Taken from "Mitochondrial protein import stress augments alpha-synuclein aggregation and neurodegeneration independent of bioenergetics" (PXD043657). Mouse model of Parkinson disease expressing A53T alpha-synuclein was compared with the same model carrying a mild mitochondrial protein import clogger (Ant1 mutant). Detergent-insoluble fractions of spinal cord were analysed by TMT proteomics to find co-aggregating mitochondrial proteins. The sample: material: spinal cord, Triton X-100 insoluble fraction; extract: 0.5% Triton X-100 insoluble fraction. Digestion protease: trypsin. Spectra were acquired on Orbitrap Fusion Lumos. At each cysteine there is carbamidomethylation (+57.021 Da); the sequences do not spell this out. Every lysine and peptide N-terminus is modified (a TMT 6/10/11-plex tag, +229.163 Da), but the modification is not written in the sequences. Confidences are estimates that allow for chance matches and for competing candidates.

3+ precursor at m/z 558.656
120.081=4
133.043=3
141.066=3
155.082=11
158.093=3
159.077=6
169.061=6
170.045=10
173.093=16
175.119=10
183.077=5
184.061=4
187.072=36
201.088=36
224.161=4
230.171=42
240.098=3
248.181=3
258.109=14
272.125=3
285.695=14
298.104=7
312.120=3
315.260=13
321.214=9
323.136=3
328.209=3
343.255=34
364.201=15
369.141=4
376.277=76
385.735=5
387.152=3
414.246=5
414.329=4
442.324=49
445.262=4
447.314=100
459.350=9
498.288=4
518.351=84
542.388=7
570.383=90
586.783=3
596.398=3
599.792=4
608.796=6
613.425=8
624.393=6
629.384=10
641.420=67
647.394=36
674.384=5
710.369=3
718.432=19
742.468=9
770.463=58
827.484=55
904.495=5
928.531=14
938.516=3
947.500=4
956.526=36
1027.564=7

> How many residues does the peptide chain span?
Peptide length = 12 residues.

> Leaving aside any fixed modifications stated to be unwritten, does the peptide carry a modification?
No, none to report.

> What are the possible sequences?
#1 IVQAEGEAEAAK [99%]

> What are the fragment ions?
447.314	y2
570.383	b3
518.351	y3
376.277	y1
641.420	b4
770.463	b5
827.484	b6
442.324	b2
230.171	intact tag
956.526	b7
647.394	y4
187.072	EG internal
201.088	AE internal
343.255	b1
718.432	y5
173.093	AE-28 internal
258.109	AEG internal
928.531	a7
315.260	a1
629.384	y4-18
742.468	a5
613.425	a4
542.388	a3
1027.564	b8
159.077	EG-28 internal
624.393	b4-17
169.061	EG-18 internal
183.077	AE-18 internal
904.495	y7
414.329	a2
224.161	y2^2
272.125	AEA internal
240.098	AEG-18 internal
938.516	b7-18
387.152	AEGE internal

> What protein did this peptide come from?
Prohibitin-2 (Phb2, O35129), residues 225 to 236.